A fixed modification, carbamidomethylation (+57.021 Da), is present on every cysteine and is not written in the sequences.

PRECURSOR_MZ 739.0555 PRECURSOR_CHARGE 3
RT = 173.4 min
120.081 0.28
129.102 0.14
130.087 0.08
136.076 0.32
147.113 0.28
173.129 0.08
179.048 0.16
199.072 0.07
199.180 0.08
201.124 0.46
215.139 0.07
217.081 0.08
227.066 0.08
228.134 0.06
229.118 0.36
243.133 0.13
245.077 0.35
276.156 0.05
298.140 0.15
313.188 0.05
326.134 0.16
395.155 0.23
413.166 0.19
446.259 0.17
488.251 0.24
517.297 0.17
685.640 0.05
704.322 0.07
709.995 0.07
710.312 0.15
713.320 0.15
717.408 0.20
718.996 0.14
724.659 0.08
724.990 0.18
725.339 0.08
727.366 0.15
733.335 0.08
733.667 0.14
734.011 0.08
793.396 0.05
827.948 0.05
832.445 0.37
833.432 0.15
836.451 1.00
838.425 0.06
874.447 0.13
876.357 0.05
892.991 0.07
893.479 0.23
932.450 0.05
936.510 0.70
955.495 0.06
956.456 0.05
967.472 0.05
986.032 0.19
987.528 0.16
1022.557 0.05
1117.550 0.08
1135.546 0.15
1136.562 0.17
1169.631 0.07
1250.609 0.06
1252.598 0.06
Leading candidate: EDVSIPRSTLGDLDTVAGLEK
Reliability: 0.99
Alternatives: none
Calculated monoisotopic mass: 2214.1380 Da | Bonds covered: 10 of 20 | Protein match: Myomegalin (PDE4DIP, Q5VU43) | Position in protein: 733-753 | Species: Homo sapiens | Measured neutral mass: 2214.145 Da | Residues whose order the peaks leave open: E1-D2, P6-L13, T15-V16, G18-L19
Identified fragments: 836.45 [y16++]; 936.51 [y18++]; 201.12 [internal SI]; 832.45 [y8]; 229.12 [internal DL]; 245.08 [b2]; 147.11 [y1]; 717.41 [y7]; 413.17 [b4-H2O]; 986.03 [y19++]; 517.30 [y5]; 446.26 [y4]; 326.13 [b3-H2O]; 129.10 [y1-H2O]; 243.13 [internal LE]; 227.07 [b2-H2O]; 217.08 [a2]; 173.13 [internal SI-CO]; 130.09 [y1-NH3]; 892.99 [y17++]; 215.14 [internal TL]; 1252.60 [b12-H2O]; 228.13 [internal VAG]; 276.16 [y2]; 827.95 [y16-NH3++]; 967.47 [b9-H2O]

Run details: The sample was obtained from Homo sapiens. Digested with trypsin. The data were collected using HCD fragmentation.